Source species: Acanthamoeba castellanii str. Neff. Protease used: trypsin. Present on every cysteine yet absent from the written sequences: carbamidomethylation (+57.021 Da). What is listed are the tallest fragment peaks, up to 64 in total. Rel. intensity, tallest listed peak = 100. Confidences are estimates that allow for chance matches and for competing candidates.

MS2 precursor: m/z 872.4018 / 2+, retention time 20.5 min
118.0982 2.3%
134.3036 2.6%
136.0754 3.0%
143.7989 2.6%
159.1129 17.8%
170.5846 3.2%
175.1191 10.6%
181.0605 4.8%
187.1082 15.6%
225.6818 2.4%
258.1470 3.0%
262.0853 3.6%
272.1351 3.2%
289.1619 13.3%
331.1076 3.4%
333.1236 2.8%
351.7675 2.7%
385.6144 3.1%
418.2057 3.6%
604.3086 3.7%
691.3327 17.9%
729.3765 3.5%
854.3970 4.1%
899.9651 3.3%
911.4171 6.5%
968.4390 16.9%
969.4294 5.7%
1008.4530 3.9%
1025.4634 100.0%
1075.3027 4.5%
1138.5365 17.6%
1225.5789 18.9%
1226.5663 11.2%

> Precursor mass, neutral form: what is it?
By the relation M = (m/z − 1.00728) × 2, M is 1742.789 Da.

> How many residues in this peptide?
17 residues long.

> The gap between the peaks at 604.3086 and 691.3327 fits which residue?
Gap of 87.0241 observed, consistent with residue mass 87.0320 for serine (S).

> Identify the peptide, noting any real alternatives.
1. SVANM[+15.9949]SLGGGYSSVENR, very high

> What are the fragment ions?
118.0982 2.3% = ?
134.3036 2.6% = ?
136.0754 3.0% = Imm-Y
143.7989 2.6% = ?
159.1129 17.8% = a2
170.5846 3.2% = ?
175.1191 10.6% = y1
181.0605 4.8% = ?
187.1082 15.6% = b2
225.6818 2.4% = ?
258.1470 3.0% = b3
262.0853 3.6% = NM[+15.9949] internal
272.1351 3.2% = y2-NH3
289.1619 13.3% = y2
331.1076 3.4% = ?
333.1236 2.8% = ANM[+15.9949] internal
351.7675 2.7% = ?
385.6144 3.1% = ?
418.2057 3.6% = y3
604.3086 3.7% = y5
691.3327 17.9% = y6
729.3765 3.5% = ?
854.3970 4.1% = y7
899.9651 3.3% = ?
911.4171 6.5% = y8
968.4390 16.9% = y9
969.4294 5.7% = ?
1008.4530 3.9% = y10-NH3
1025.4634 100.0% = y10
1075.3027 4.5% = ?
1138.5365 17.6% = y11
1225.5789 18.9% = y12
1226.5663 11.2% = ?

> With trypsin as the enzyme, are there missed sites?
There are none.

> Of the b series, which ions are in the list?
b2 and b3.

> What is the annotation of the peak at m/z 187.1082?
m/z 187.1082 is assigned as b2, that is, the first 2 residues (SV), charge 1+.

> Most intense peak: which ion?
The annotation at m/z 1025.4634 is y10, which stands for the last 10 residues (GGGYSSVENR), charge 1+.